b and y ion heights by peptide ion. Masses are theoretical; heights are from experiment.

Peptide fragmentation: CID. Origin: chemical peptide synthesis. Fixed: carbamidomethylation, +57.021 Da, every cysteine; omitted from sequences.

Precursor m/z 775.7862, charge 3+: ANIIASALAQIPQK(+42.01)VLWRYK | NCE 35
299.171 7 b3
412.255 7 b4
466.277 3 y3
483.293 5 b5
570.325 2 b6
581.840 1 y8++
630.367 11 y9++
641.362 8 b7
652.357 2 y4
686.909 5 y10++
731.425 2 b14++
750.938 28 y11++
754.446 11 b8
765.441 6 y5
786.456 29 y12++
825.483 7 b9
837.501 3 b16++
842.998 49 y13++
864.509 2 y6
878.517 12 y14++
922.033 64 y15++
953.541 5 b10
957.552 100 y16++
1008.591 3 b18++
1014.094 82 y17++
1034.615 2 y7
1066.625 3 b11
1070.636 16 y18++
1090.123 3 b19++
1259.726 1 y9
1291.737 1 b13

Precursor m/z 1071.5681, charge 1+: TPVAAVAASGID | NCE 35
440.250 2 b5
539.319 7 b6
610.356 7 b7
632.325 2 y7
681.393 12 b8
768.425 7 b9
774.399 2 y9
825.446 15 b10
938.531 100 b11

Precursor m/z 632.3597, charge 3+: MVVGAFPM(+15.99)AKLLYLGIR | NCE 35
231.116 7 b2
330.185 3 b3
345.224 2 y3
458.243 3 b5
488.321 1 y8++
581.312 1 b11++
597.357 1 y10++
605.312 3 b6
621.372 4 y5
645.884 4 y11++
719.418 12 y12++
754.937 6 y13++
775.927 3 b14++
783.447 39 y14++
832.981 100 y15++
847.540 1 y7
882.516 5 y16++

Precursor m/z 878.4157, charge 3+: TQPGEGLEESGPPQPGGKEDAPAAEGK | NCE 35
613.804 11 y13++
643.341 2 y7
774.886 6 y16++
803.397 8 y17++
846.913 2 y18++
911.434 2 y19++
975.956 2 y20++
1061.008 6 y22++
1085.475 1 b11
1154.040 1 y24++
1202.567 100 y25++
1407.639 2 b14

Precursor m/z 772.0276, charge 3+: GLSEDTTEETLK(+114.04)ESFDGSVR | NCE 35
258.145 4 b3
274.187 2 y2
340.672 1 y6++
361.219 4 y3
387.187 2 b4
418.241 35 y4
448.709 1 y8++
502.214 4 b5
533.268 31 y5
569.778 31 y9++
603.262 5 b6
626.320 11 y10++
676.844 9 y11++
680.336 54 y6
704.310 9 b7
709.836 93 b12++
741.365 13 y12++
767.368 1 y7
805.886 16 y13++
817.873 14 b14++
833.352 4 b8
856.410 23 y14++
891.407 10 b15++
896.411 27 y8
906.934 45 y15++
948.921 10 b16++
962.395 6 b9
964.448 47 y16++
977.432 7 b17++
1020.948 7 b18++
1028.969 30 y17++
1063.443 32 b10
1070.482 4 b19++
1072.485 100 y18++
1138.549 3 y9
1176.527 8 b11
1418.665 2 b12

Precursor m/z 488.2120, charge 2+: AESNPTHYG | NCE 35
201.087 44 b2
239.103 18 y2
288.119 13 b3
376.162 15 y3
388.172 19 y7++
402.162 24 b4
450.696 16 b8++
452.693 7 y8++
477.209 7 y4
499.215 3 b5
574.262 72 y5
600.262 4 b6
688.305 16 y6
737.321 15 b7
775.337 100 y7

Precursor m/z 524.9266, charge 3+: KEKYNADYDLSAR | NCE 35
175.119 6 y1
223.640 2 y4++
246.156 12 y2
258.145 2 b2
281.153 2 y5++
332.177 2 b5++
333.188 67 y3
362.685 26 y6++
367.695 13 b6++
386.240 2 b3
420.198 6 y7++
425.209 48 b7++
446.272 73 y4
455.717 8 y8++
506.740 100 b8++
512.738 55 y9++
549.303 1 b4
561.299 91 y5
564.254 80 b9++
594.270 2 y10++
620.796 50 b10++
658.318 8 y11++
663.346 14 b5
664.312 15 b11++
699.830 4 b12++
722.839 9 y12++
724.362 32 y6
734.383 16 b6
839.389 20 y7
849.410 24 b7
910.427 3 y8
1012.473 2 b8
1127.500 2 b9

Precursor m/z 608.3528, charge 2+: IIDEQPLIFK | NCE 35
227.175 17 b2
294.181 20 y2
342.202 6 b3
373.234 3 y6++
407.265 8 y3
437.755 2 y7++
471.245 9 b4
495.269 5 y8++
520.349 2 y4
551.811 6 y9++
599.304 43 b5
617.402 33 y5
696.356 2 b6
745.461 14 y6
809.440 5 b7
874.503 12 y7
922.524 18 b8
989.530 100 y8
1069.593 6 b9
1102.614 4 y9

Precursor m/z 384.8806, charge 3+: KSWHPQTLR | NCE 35
307.685 100 y5++
376.214 7 y6++
389.251 4 y3
469.254 7 y7++
512.770 62 y8++
517.309 9 y4
539.273 16 b4
614.362 9 y5

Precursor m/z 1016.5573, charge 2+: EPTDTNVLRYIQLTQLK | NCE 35
388.255 3 y3
443.177 1 b4
489.303 12 y4
602.387 9 y5
651.838 3 b11++
658.268 1 b6
715.867 3 b12++
730.446 10 y6
744.948 1 y12++
757.336 4 b7
772.409 5 b13++
795.472 89 y13++
822.933 4 b14++
843.530 4 y7
852.986 7 y14++
870.420 5 b8
886.963 5 b15++
903.510 10 y15++
943.505 18 b16++
952.036 100 y16++
1006.593 4 y8
1026.521 3 b9
1162.694 4 y9
1189.585 4 b10
1275.778 5 y10
1302.669 15 b11
1374.847 2 y11
1430.727 10 b12
1543.812 13 b13
1589.937 2 y13
1644.859 5 b14
1772.918 3 b15
1886.002 2 b16